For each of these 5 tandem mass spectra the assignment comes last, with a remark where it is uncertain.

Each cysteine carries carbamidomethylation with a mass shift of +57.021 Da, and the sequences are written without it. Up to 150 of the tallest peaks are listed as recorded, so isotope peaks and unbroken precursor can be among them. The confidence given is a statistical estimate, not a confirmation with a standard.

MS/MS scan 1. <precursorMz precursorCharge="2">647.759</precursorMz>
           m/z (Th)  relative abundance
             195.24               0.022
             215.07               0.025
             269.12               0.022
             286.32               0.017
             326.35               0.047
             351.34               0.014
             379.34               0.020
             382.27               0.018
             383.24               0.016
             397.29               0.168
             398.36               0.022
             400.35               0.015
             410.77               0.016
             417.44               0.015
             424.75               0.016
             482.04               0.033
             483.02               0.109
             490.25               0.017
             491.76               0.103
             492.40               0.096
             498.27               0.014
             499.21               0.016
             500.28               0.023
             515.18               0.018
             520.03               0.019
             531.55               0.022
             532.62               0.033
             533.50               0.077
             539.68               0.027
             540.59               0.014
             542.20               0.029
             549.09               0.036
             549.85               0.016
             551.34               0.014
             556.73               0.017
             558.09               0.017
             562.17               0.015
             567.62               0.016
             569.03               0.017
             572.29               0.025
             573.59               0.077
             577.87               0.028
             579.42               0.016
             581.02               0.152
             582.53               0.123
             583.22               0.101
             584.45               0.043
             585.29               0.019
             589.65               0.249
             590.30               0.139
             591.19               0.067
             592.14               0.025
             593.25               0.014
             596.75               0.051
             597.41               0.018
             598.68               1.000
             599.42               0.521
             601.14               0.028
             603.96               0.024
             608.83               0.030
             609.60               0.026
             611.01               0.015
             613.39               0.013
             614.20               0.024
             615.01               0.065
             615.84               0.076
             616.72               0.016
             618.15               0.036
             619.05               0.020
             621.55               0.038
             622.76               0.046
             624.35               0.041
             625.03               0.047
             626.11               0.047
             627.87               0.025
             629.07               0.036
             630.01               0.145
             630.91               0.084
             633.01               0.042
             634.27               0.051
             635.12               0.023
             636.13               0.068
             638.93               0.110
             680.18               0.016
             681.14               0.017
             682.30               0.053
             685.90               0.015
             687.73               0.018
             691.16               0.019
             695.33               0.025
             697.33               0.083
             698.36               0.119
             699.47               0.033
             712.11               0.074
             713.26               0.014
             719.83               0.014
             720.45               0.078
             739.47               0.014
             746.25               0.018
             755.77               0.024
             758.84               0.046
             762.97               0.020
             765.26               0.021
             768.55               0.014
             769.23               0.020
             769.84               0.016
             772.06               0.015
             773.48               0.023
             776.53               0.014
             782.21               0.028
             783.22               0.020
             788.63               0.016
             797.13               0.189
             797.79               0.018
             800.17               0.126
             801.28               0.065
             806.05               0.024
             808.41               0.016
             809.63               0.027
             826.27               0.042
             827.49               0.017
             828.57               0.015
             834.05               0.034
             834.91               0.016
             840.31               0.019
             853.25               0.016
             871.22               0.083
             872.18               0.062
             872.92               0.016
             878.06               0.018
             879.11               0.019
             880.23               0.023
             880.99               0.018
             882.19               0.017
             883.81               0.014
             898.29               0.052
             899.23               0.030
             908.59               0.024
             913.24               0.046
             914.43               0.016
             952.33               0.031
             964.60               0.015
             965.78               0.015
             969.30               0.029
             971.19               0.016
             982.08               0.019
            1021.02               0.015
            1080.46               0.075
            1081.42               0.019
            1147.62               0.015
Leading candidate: VNLGNT[Phospho]GYT[Phospho]VP
Assignment confidence: 0.30
Could also be: VNLGNTGY[Phospho]T[Phospho]VP (confidence 0.10); none of these (confidence 0.60)
Same sequence; the site is what is uncertain.
Fragment annotation (best match): 215.07 = y(2)+ | 797.13 = y(6)+ | 581.02 = b(6)-H3PO4+ | 871.22 = a(8)+ | 598.68 = precursor-H3PO4++ | 638.93 = precursor-H2O++

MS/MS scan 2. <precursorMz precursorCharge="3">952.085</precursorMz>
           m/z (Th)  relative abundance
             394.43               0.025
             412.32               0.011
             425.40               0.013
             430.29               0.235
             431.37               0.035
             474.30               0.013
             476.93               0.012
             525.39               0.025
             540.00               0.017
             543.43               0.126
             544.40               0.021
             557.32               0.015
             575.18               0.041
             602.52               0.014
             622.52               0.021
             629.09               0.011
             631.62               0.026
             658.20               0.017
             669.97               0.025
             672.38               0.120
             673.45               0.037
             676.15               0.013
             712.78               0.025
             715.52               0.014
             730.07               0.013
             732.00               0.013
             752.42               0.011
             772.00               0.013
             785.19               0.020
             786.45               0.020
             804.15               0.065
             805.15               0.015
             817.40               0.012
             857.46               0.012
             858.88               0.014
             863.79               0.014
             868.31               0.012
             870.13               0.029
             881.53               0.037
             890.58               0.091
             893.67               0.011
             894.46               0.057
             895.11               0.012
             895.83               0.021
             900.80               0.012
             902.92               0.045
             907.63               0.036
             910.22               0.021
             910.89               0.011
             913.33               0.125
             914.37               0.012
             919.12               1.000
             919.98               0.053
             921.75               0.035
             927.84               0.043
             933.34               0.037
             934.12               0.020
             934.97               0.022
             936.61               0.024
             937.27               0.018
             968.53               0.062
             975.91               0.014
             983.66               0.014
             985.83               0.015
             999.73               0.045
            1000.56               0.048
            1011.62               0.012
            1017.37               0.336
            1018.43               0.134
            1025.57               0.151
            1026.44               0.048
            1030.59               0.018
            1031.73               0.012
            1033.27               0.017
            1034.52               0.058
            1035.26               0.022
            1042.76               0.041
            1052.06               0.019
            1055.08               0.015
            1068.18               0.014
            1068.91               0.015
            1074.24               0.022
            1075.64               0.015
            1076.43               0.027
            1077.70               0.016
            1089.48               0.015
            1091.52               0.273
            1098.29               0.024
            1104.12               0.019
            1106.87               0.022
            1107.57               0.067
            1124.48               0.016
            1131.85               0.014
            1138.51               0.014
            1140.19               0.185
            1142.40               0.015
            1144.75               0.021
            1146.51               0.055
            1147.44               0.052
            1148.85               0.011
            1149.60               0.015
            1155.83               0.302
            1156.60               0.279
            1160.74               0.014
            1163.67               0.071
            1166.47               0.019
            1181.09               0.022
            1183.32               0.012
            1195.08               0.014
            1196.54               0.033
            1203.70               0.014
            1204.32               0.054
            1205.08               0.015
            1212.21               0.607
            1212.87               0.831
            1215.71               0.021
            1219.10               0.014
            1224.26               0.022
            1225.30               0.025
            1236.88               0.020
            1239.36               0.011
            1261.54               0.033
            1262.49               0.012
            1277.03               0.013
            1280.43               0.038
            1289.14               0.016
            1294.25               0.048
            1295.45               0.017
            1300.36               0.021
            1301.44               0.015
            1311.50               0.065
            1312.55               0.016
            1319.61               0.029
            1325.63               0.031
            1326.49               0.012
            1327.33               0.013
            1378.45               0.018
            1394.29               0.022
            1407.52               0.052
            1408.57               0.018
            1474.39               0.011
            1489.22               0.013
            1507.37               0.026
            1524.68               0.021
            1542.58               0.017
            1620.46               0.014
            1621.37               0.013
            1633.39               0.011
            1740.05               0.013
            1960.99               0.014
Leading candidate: SGGMLETQNVGPEEIS[Phospho]DDEIELPEGK with an M+1 precursor
Assignment confidence: 0.90
Formula: C115H186N29O51PS
Explained intensity: 42%
Fragment annotation: 430.29 = y(4)+ | 543.43 = y(5)+ | 672.38 = y(6)+ | 1311.50 = y(11)+ | 712.78 = y(12)++ | 890.58 = y(15)++ | 968.53 = y(17)++ | 1025.57 = y(18)++ | 1140.19 = y(20)++ | 575.18 = b(6)+ | 1017.37 = b(10)+ | 913.33 = b(17)++ | 1091.52 = b(20)++ | 1212.87 = b(22)++ | 1325.63 = b(24)++ | 525.39 = y(5)-H2O+ | 870.13 = y(16)-H3PO4++ | 1524.68 = b(15)-H2O+ | 1163.67 = b(22)-H3PO4++ | 1155.83 = b(21)++ or y(21)-H3PO4++ | 431.37 = y(4)+ 13C | 544.40 = y(5)+ 13C | 673.45 = y(6)+ 13C | 1018.43 = b(10)+ 13C | 1312.55 = y(11)+ 13C

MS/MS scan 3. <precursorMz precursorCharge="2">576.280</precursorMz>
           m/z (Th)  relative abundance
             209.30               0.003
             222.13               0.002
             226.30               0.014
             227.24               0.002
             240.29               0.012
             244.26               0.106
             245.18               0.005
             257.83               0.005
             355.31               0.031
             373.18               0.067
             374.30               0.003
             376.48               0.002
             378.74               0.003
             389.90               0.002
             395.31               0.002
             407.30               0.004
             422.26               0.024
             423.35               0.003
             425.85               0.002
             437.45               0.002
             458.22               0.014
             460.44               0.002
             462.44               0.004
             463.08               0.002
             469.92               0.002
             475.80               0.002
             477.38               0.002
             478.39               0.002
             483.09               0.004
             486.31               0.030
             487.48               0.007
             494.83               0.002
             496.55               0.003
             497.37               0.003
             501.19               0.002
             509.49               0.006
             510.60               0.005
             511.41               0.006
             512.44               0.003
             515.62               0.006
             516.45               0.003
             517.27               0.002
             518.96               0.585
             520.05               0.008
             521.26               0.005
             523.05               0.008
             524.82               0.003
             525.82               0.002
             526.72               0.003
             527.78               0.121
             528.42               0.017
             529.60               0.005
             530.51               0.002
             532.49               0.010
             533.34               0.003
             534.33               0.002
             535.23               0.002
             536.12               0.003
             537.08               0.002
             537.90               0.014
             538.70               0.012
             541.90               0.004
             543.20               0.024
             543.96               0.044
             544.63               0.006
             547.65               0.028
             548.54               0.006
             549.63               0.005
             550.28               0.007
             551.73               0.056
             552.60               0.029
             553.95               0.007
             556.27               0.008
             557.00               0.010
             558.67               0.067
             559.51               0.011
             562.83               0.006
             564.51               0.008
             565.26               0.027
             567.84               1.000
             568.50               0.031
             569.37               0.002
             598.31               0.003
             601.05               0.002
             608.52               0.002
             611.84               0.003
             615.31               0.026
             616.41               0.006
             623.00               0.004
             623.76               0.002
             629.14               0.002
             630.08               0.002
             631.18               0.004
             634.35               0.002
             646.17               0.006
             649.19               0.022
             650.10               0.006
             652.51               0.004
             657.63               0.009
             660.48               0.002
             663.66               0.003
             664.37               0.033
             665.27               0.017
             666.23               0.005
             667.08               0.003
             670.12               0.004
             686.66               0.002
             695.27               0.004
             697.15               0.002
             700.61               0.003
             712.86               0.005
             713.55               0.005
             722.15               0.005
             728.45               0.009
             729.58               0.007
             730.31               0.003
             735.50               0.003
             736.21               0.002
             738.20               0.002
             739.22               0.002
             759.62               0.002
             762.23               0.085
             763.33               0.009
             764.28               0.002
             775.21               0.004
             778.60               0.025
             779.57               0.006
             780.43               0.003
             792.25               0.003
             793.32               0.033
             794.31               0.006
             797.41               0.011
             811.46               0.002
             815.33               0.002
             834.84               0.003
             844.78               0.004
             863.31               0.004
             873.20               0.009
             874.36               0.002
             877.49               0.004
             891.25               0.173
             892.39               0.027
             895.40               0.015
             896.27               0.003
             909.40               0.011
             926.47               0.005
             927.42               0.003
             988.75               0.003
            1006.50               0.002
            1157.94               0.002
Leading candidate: none found

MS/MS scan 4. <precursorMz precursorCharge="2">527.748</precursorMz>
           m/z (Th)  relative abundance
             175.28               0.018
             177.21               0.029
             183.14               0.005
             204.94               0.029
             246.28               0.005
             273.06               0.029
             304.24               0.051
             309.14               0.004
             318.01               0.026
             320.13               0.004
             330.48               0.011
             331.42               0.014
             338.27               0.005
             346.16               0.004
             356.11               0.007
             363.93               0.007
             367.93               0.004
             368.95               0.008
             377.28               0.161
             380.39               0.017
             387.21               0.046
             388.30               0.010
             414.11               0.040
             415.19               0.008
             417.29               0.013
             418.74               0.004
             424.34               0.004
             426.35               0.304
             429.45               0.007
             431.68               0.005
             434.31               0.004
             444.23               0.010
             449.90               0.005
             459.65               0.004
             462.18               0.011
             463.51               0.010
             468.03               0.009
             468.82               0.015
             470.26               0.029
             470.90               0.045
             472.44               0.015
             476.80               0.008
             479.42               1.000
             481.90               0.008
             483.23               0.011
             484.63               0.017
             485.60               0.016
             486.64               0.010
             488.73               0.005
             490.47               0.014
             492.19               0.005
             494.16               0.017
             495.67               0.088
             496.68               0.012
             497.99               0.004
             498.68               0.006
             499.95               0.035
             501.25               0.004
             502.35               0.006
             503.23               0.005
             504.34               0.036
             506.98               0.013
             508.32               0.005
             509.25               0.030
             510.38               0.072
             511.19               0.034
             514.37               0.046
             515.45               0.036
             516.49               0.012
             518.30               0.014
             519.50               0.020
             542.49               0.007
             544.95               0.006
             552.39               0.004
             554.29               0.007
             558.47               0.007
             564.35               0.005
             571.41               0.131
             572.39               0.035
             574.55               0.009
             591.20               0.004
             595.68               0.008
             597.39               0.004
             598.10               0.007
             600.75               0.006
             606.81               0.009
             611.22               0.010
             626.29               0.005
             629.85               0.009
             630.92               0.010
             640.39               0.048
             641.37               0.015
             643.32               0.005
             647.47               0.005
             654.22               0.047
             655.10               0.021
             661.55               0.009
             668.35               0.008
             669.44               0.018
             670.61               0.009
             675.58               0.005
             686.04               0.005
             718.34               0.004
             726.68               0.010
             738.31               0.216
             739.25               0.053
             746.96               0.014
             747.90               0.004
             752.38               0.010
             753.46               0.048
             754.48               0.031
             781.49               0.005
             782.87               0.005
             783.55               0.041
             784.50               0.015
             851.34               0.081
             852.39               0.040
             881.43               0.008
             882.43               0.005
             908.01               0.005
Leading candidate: none found

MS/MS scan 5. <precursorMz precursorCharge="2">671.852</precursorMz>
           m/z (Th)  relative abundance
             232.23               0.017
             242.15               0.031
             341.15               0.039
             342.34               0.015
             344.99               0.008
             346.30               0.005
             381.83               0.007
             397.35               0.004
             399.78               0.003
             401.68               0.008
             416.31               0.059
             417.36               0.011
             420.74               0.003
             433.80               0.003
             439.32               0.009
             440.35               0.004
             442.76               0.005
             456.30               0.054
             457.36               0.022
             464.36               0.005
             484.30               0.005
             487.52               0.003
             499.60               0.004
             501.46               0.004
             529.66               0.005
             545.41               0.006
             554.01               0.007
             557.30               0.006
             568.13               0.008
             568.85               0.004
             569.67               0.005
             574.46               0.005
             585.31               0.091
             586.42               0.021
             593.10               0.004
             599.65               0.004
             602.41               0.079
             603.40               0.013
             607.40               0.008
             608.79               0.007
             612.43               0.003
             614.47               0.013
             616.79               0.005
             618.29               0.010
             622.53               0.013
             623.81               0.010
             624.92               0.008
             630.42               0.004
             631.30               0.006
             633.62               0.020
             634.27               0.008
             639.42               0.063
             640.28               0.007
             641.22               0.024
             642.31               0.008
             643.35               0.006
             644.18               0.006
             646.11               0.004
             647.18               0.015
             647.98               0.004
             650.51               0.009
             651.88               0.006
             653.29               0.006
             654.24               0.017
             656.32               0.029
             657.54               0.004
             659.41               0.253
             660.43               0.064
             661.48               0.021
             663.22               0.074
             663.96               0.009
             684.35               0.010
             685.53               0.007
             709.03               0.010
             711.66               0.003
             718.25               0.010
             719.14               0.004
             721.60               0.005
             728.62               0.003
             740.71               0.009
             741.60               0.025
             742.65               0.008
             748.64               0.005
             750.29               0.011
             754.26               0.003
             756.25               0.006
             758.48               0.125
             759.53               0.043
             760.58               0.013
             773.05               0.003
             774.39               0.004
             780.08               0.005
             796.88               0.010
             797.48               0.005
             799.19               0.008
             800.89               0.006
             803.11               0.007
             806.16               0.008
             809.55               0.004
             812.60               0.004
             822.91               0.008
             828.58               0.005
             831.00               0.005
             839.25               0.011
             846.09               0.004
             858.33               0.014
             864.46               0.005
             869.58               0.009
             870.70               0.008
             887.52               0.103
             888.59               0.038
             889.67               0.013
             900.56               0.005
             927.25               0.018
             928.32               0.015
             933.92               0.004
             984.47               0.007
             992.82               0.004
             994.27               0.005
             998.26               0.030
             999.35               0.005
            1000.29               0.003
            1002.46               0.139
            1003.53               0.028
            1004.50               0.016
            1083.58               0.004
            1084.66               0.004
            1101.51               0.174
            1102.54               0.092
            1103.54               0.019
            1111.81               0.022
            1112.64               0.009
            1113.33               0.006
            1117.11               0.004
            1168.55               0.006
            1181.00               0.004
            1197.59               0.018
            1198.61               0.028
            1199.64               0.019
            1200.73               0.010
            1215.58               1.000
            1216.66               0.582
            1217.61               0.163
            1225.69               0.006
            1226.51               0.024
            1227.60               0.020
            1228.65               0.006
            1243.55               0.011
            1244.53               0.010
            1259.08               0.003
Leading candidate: unknown

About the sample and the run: Sample source (organism): Arabidopsis thaliana. Guard cell protoplasts stopped with TCA; urea lysis, reduction/alkylation, Lys-C/trypsin digestion, phosphopeptide enrichment by HAMMOC (lactic acid-modified titania); nanoLC-MS/MS on C18, LTQ-Orbitrap, DDA top-10. Proteins were subjected to digestion with trypsin. The instrument used was LTQ Orbitrap. MS2 resolution: low (0.5 m/z tolerance).